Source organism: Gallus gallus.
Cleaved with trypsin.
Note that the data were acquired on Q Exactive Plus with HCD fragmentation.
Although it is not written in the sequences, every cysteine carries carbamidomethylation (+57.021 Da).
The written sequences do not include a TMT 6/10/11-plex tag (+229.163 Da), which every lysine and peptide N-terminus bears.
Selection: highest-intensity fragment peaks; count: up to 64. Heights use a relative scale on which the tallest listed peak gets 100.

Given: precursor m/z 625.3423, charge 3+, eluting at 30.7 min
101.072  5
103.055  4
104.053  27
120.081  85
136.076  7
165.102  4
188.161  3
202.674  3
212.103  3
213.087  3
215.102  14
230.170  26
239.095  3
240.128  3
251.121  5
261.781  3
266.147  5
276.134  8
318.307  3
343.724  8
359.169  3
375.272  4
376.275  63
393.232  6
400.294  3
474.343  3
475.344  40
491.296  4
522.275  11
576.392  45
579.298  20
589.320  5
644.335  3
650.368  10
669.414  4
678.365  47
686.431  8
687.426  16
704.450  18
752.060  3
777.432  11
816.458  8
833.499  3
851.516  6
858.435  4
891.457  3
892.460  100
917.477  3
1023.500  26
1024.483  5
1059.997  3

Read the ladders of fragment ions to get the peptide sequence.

For the precursor at m/z 625.3423 in charge state 3+, the neutral mass is 1873.005 Da.

Series: y; read from: C-terminus; start: water plus a proton (19.018):
y1 376.275: +357.257 = K(+229.16)
y2 475.344: +99.069 = V
y3 576.392: +101.048 = T
y4 704.450: +128.058 = Q
y5 851.516: +147.066 = F
Difference between MH+ and the last y ion: 1022.50 = a stretch of undetermined residues

b ladder as read from the N-terminus, with a proton (1.007) as the base:
b1 393.232: +392.225 = Y with the terminal +229.16
b2 522.275: +129.043 = E
b3 579.298: +57.023 = G
b4 678.365: +99.067 = V
b5 777.432: +99.067 = V
b6 892.460: +115.028 = D
b7 1023.500: +131.040 = M

It matches YEGVVDMFQTVK, which is 1873.006 Da by calculation.

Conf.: near certain, 99%
Matched peaks:
  376.275 y1
  475.344 y2
  576.392 y3
  704.450 y4
  851.516 y5
  393.232 b1
  522.275 b2
  579.298 b3
  678.365 b4
  777.432 b5
  892.460 b6
  1023.500 b7
  687.426 y4-17
  343.724 y4-18^2+
  833.499 y5-18
  650.368 a4
  215.102 int(VD)
  276.134 int(FQ)
  101.072 immonium Q
  104.053 immonium M
  120.081 immonium F
  136.076 immonium Y
  230.170 whole tag